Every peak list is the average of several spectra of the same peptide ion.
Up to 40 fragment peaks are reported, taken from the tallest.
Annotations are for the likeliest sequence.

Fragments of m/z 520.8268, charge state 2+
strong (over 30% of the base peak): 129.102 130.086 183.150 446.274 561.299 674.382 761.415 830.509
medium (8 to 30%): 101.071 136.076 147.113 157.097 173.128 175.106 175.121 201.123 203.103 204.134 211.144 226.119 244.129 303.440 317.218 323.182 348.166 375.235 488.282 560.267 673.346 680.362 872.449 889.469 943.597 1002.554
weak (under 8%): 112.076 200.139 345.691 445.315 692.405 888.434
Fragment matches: 147.113 y1 +K, 204.134 y2 +G, 317.218 y3 +L, 445.315 y4 +K, 830.509 y8, 943.597 y9 +L, 211.144 b2 +PL, 129.102 y1-H2O, 130.086 y1-NH3, 183.150 a2
Match: PLGTNIKLGK - high
PTMs: none | Molecular formula: C47H85N13O13 | Calculated mass: 1039.6390 Da | Intensity explained: 33% | Cleavages seen: 6 of 9 | Protein: High-affinity zinc uptake system protein ZnuA (znuA, P39172) | Location: 280-289 | Organism: Escherichia coli | Order not shown by the fragments: G3-I6

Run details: Sample species: Escherichia coli. Fragmentation: HCD.